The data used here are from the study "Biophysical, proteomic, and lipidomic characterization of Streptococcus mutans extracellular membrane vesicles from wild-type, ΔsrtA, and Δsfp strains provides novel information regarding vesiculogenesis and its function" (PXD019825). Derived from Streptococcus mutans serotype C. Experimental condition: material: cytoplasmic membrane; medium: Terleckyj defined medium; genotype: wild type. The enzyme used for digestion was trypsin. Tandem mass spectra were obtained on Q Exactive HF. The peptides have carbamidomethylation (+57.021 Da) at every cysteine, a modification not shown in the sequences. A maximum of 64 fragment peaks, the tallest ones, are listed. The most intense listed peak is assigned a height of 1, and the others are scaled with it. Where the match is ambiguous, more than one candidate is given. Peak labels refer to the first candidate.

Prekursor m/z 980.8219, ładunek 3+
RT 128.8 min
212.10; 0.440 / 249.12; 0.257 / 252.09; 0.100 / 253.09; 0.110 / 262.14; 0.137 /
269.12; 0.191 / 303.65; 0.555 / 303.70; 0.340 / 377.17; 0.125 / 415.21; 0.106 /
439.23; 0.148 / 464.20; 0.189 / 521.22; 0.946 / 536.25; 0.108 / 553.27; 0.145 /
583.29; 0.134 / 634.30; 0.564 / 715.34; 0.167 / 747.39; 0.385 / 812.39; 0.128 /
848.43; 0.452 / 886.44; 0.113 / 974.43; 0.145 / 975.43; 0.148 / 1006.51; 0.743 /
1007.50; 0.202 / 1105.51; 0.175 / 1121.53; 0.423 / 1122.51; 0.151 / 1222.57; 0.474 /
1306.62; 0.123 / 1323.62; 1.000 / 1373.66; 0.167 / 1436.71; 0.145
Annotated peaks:
y13: 1323.62
y5: 521.22
y10: 1006.51
y6: 634.30
y12: 1222.57
y8: 848.43
int(PN): 212.10
y11: 1121.53
y7: 747.39
a2: 249.12
y4: 464.20
b9: 1105.51
b6: 715.34
b12-H2O: 1373.66
b8-NH3: 975.43
int(PNLN): 439.23
int(PNLNN): 553.27
y14: 1436.71
b8-H2O: 974.43
y2: 262.14
b5-H2O: 583.29
y3: 377.17
y13-NH3: 1306.62
ID: EFPNLNNYLGQTLITTDGTTLLGSDDK
Estimated confidence: 0.99
Mods: none
Theoretical neutral mass: 2939.4400 Da
Intensity explained: 78%
Bonds covered: 14 of 26
Protein's organism: Streptococcus mutans